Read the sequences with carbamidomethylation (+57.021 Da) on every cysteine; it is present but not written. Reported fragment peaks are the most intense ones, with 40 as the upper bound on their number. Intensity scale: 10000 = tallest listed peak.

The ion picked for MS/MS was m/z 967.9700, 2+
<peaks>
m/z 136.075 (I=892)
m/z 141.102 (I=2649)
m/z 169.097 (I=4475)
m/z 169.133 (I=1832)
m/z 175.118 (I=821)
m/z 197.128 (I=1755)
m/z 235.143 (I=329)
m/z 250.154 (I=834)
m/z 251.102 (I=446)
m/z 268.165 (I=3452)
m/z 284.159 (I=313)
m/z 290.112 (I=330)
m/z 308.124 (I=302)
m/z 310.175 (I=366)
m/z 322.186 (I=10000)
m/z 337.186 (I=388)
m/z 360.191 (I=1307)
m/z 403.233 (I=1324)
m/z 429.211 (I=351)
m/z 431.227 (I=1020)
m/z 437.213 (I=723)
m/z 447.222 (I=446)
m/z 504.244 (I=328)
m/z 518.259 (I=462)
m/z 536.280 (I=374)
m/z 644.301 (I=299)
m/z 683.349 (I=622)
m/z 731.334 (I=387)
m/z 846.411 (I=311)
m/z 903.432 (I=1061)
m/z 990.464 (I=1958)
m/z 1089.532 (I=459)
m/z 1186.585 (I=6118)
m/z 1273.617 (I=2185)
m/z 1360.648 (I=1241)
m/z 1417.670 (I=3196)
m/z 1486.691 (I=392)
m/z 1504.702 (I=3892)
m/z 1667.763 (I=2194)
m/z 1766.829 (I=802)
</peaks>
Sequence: APVYSGSSPVSGYFVDFR, 0.99
Calculated monoisotopic mass: 1933.9210 Da | Precursor mass error: +2.3 ppm | Cleavages seen: 14 of 17 | Protein: Myomesin-2 (MYOM2, P54296) | Species: Homo sapiens | Measured neutral mass: 1933.925 Da
Fragment ions: 175.12 y1; 322.19 y2; 437.21 y3; 536.28 y4; 683.35 y5; 903.43 y7; 990.46 y8; 1186.59 y10; 1273.62 y11; 1360.65 y12; 1417.67 y13; 1504.70 y14; 1667.76 y15; 1766.83 y16; 169.10 b2; 268.17 b3; 431.23 b4; 518.26 b5; 1486.69 y14-H2O; 250.15 b3-H2O; 644.30 b7-H2O; 731.33 b8-H2O; 141.10 a2; 403.23 a4; 169.13 int. PV-CO; 197.13 int. PV; 251.10 int. YS; 284.16 int. SPV; 290.11 int. YSG-H2O; 308.12 int. YSG; 360.19 int. PVY; 447.22 int. PVYS; 504.24 int. PVYSG; 136.08 Imm-Y

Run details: Source organism: Homo sapiens. Sample conditions: clinical group: histologically normal; time: adult; material: heart; extract: SDS-PAGE gel protein fractionation; method: gel fractionation, LTQ Orbitrap Elite; fraction: 06. The peptides result from digestion with trypsin. Tandem mass spectra were obtained by HCD.